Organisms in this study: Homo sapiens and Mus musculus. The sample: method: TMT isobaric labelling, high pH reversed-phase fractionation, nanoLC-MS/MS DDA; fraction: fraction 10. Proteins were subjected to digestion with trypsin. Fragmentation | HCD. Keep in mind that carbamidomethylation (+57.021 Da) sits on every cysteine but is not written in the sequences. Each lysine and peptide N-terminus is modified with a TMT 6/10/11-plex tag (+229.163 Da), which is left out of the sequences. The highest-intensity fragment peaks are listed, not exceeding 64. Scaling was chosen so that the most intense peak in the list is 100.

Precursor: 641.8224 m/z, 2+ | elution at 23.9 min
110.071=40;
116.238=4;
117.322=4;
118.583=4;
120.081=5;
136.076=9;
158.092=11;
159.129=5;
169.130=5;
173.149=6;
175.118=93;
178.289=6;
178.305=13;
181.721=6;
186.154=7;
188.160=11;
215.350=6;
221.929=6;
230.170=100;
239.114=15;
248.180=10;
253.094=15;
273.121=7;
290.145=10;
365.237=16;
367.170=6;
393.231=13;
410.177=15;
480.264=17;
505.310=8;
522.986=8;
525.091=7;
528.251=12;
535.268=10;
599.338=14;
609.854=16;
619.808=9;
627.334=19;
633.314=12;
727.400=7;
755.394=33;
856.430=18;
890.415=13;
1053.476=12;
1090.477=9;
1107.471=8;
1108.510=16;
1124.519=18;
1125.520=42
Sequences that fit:
#1 YSFQTHDR [0.99]
Formula: C54[13C]4H84N15[15N]O17 | Calculated mass: 1281.6305 Da | Share of listed intensity explained: 68% | Cleavages seen: 7 of 7 | Observed mass: 1281.630 Da | Order not fixed by the main ion series: none
Labelled peaks: 110.071 imm. H, 120.081 imm. F, 136.076 imm. Y, 158.092 y1-NH3, 175.118 y1, 230.170 cleaved tag, 239.114 internal-TH, 253.094 internal-HD, 273.121 y2-NH3, 290.145 y2, 365.237 a1, 367.170 internal-QTH, 393.231 b1, 410.177 y3-NH3, 480.264 b2, 528.251 y4, 599.338 a3, 627.334 b3, 633.314 parent-NH3(2+), 727.400 a4, 755.394 b4, 856.430 b5, 890.415 y7, 1108.510 b7